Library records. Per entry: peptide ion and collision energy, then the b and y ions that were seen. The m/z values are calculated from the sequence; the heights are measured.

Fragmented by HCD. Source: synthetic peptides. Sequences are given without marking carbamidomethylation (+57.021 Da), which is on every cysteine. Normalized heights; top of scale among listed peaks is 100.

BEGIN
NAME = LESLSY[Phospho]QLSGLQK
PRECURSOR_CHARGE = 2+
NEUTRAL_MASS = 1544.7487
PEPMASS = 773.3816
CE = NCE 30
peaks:
147.113 -- 13 (y1+)
243.134 -- 53 (b2+)
275.171 -- 12 (y2+)
330.166 -- 37 (b3+)
388.255 -- 5 (y3+)
443.250 -- 2 (b4+)
445.277 -- 29 (y4+)
532.309 -- 46 (y5+)
552.260 -- 19 (y9++)
608.802 -- 13 (y10++)
645.393 -- 23 (y6+)
652.318 -- 6 (y11++)
773.312 -- 22 (b6+)
773.452 -- 16 (y7+)
901.370 -- 2 (b7+)
1016.481 -- 35 (y8+)
1103.513 -- 100 (y9+)
1216.597 -- 21 (y10+)
1303.629 -- 46 (y11+)
1432.672 -- 2 (y12+)
END

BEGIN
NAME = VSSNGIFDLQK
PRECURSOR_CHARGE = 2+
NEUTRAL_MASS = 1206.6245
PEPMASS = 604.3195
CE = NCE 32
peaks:
147.113 -- 20 (y1+)
187.108 -- 42 (b2+)
275.171 -- 17 (y2+)
388.183 -- 2 (b4+)
388.255 -- 25 (y3+)
445.204 -- 10 (b5+)
503.282 -- 25 (y4+)
511.269 -- 1 (y9++)
558.288 -- 1 (b6+)
650.351 -- 100 (y5+)
763.435 -- 40 (y6+)
820.456 -- 46 (y7+)
934.499 -- 23 (y8+)
1021.531 -- 49 (y9+)
1061.526 -- 1 (b10+)
1108.563 -- 37 (y10+)
END

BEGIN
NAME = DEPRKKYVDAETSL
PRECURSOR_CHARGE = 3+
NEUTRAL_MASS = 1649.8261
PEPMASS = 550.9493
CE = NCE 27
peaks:
132.102 -- 47 (y1+)
219.134 -- 40 (y2+)
245.077 -- 4 (b2+)
320.182 -- 3 (y3+)
508.780 -- 2 (b8++)
566.293 -- 4 (b9++)
601.812 -- 7 (b10++)
626.326 -- 2 (b5+)
666.333 -- 34 (b11++)
703.886 -- 3 (y12++)
716.857 -- 69 (b12++)
760.373 -- 100 (b13++)
END

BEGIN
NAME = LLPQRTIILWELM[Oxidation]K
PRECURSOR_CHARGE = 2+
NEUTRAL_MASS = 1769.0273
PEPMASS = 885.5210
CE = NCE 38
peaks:
147.113 -- 45 (y1+)
227.175 -- 26 (b2+)
294.148 -- 88 (y2+)
407.232 -- 28 (y3+)
411.763 -- 20 (b7++)
468.305 -- 14 (b8++)
536.275 -- 14 (y4+)
608.388 -- 9 (b5+)
682.408 -- 7 (b11++)
709.436 -- 36 (b6+)
772.437 -- 6 (y12++)
822.520 -- 68 (b7+)
935.604 -- 71 (b8+)
1048.688 -- 89 (b9+)
1234.767 -- 47 (b10+)
1363.810 -- 100 (b11+)
1476.894 -- 17 (b12+)
END

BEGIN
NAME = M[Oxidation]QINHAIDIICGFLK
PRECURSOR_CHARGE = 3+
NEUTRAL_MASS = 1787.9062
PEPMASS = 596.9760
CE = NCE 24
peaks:
147.113 -- 13 (y1+)
260.197 -- 7 (y2+)
276.101 -- 26 (b2+)
312.662 -- 7 (y5++)
320.647 -- 35 (b5++)
356.166 -- 86 (b6++)
369.204 -- 23 (y6++)
389.185 -- 10 (b3+)
407.265 -- 3 (y3+)
412.708 -- 28 (b7++)
425.746 -- 9 (y7++)
464.287 -- 23 (y4+)
470.221 -- 85 (b8++)
483.260 -- 2 (y8++)
503.228 -- 3 (b4+)
526.763 -- 29 (b9++)
539.802 -- 4 (y9++)
575.320 -- 2 (y10++)
583.305 -- 9 (b10++)
624.317 -- 100 (y5+)
640.287 -- 10 (b5+)
643.850 -- 10 (y11++)
663.321 -- 3 (b11++)
691.831 -- 5 (b12++)
700.871 -- 28 (y12++)
711.324 -- 24 (b6+)
737.401 -- 91 (y6+)
757.413 -- 63 (y13++)
765.366 -- 4 (b13++)
821.443 -- 13 (y14++)
824.408 -- 9 (b7+)
850.486 -- 28 (y7+)
939.435 -- 33 (b8+)
965.512 -- 87 (y8+)
1052.519 -- 24 (b9+)
1078.597 -- 34 (y9+)
1149.634 -- 6 (y10+)
1165.603 -- 5 (b10+)
END

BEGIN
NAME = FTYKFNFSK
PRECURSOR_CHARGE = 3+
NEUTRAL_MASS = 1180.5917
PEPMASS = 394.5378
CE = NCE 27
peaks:
147.113 -- 16 (y1+)
234.145 -- 25 (y2+)
249.123 -- 11 (b2+)
381.213 -- 18 (y3+)
385.713 -- 34 (y6++)
467.245 -- 55 (y7++)
495.256 -- 17 (y4+)
517.769 -- 66 (y8++)
540.282 -- 4 (b4+)
642.325 -- 100 (y5+)
687.350 -- 1 (b5+)
770.420 -- 66 (y6+)
801.393 -- 4 (b6+)
933.483 -- 3 (y7+)
END

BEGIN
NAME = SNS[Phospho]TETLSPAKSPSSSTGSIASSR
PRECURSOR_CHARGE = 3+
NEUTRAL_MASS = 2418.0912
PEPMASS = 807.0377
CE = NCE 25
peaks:
202.082 -- 8 (b2+)
420.220 -- 15 (y4+)
533.304 -- 5 (y5+)
568.781 -- 30 (y12++)
612.297 -- 11 (y13++)
620.336 -- 7 (y6+)
642.279 -- 5 (b12++)
676.344 -- 13 (y14++)
677.358 -- 28 (y7+)
734.322 -- 6 (b14++)
760.389 -- 95 (y16++)
778.405 -- 16 (y8+)
803.905 -- 100 (y17++)
813.303 -- 8 (b7+)
821.354 -- 6 (b16++)
860.447 -- 27 (y18++)
865.437 -- 22 (y9+)
900.335 -- 7 (b8+)
910.971 -- 36 (y19++)
952.469 -- 12 (y10+)
975.492 -- 18 (y20++)
1026.016 -- 13 (y21++)
1039.501 -- 8 (y11+)
1109.515 -- 8 (y22++)
1136.554 -- 15 (y12+)
1223.586 -- 6 (y13+)
1283.552 -- 7 (b12+)
END

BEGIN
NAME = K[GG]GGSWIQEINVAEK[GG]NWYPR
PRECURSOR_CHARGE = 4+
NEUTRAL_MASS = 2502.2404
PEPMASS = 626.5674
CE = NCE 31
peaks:
175.119 -- 6 (y1+)
272.172 -- 48 (y2+)
300.167 -- 4 (b2+)
315.653 -- 6 (b5++)
372.195 -- 7 (b6++)
426.219 -- 2 (y9+++)
435.235 -- 34 (y3+)
436.225 -- 10 (b7++)
444.220 -- 6 (b4+)
489.251 -- 5 (y6++)
500.746 -- 7 (b8++)
553.773 -- 3 (y7++)
557.288 -- 4 (b9++)
589.291 -- 13 (y8++)
590.304 -- 2 (b14+++)
621.314 -- 19 (y4+)
630.299 -- 100 (b5+)
638.825 -- 13 (y9++)
663.844 -- 2 (b11++)
695.847 -- 15 (y10++)
735.357 -- 25 (y5+)
743.383 -- 38 (b6+)
752.389 -- 11 (y11++)
816.910 -- 10 (y12++)
871.442 -- 8 (b7+)
880.939 -- 9 (y13++)
977.495 -- 11 (y6+)
1000.485 -- 10 (b8+)
1106.538 -- 14 (y7+)
1177.575 -- 28 (y8+)
1276.643 -- 5 (y9+)
1390.686 -- 4 (y10+)
1503.770 -- 2 (y11+)
END

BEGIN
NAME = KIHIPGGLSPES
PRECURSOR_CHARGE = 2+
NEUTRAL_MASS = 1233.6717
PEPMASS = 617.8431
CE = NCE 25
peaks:
106.050 -- 1 (y1+)
235.092 -- 3 (y2+)
242.186 -- 2 (b2+)
332.145 -- 100 (y3+)
379.245 -- 11 (b3+)
408.758 -- 2 (b8++)
419.177 -- 20 (y4+)
452.274 -- 11 (b9++)
492.329 -- 82 (b4+)
500.801 -- 14 (b10++)
565.322 -- 48 (b11++)
589.382 -- 2 (b5+)
646.304 -- 2 (y7+)
703.425 -- 3 (b7+)
743.357 -- 76 (y8+)
816.509 -- 20 (b8+)
856.441 -- 7 (y9+)
903.541 -- 64 (b9+)
993.500 -- 3 (y10+)
1129.636 -- 2 (b11+)
END

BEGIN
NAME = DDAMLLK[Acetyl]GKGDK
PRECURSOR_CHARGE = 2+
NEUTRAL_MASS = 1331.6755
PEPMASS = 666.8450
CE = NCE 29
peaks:
147.113 -- 12 (y1+)
231.061 -- 31 (b2+)
262.140 -- 5 (y2+)
302.098 -- 100 (b3+)
319.161 -- 23 (y3+)
394.237 -- 2 (y7++)
433.139 -- 41 (b4+)
447.256 -- 4 (y4+)
450.779 -- 14 (y8++)
504.278 -- 51 (y5+)
516.299 -- 26 (y9++)
546.223 -- 29 (b5+)
551.818 -- 51 (y10++)
609.332 -- 18 (y11++)
659.307 -- 11 (b6+)
674.383 -- 63 (y6+)
787.467 -- 82 (y7+)
829.412 -- 5 (b7+)
900.551 -- 71 (y8+)
1031.592 -- 23 (y9+)
1071.550 -- 2 (b10+)
1102.629 -- 7 (y10+)
1186.577 -- 10 (b11+)
END

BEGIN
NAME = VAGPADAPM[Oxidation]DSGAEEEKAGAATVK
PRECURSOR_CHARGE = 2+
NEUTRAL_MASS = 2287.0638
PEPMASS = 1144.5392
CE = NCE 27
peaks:
347.229 -- 20 (y3+)
418.266 -- 20 (y4+)
511.251 -- 40 (b6+)
546.325 -- 20 (y6+)
582.288 -- 60 (b7+)
617.362 -- 20 (y7+)
745.457 -- 10 (y8+)
853.899 -- 50 (y17++)
874.499 -- 10 (y9+)
889.417 -- 70 (y18++)
941.403 -- 30 (b10+)
946.931 -- 20 (y19++)
1003.542 -- 10 (y10+)
1030.976 -- 40 (y21++)
1059.486 -- 100 (y22++)
1095.005 -- 20 (y23++)
1260.643 -- 20 (y13+)
1347.675 -- 40 (y14+)
1706.790 -- 70 (y17+)
1777.827 -- 20 (y18+)
END

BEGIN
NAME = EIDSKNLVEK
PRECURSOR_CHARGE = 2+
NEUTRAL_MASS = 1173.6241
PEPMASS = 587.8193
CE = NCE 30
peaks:
147.113 -- 30 (y1+)
243.134 -- 13 (b2+)
276.155 -- 32 (y2+)
358.161 -- 2 (b3+)
375.224 -- 24 (y3+)
409.243 -- 11 (y7++)
466.756 -- 16 (y8++)
488.308 -- 29 (y4+)
523.298 -- 6 (y9++)
687.331 -- 2 (b6+)
730.446 -- 15 (y6+)
800.415 -- 2 (b7+)
817.478 -- 31 (y7+)
899.483 -- 2 (b8+)
932.505 -- 100 (y8+)
1028.526 -- 2 (b9+)
1045.589 -- 2 (y9+)
END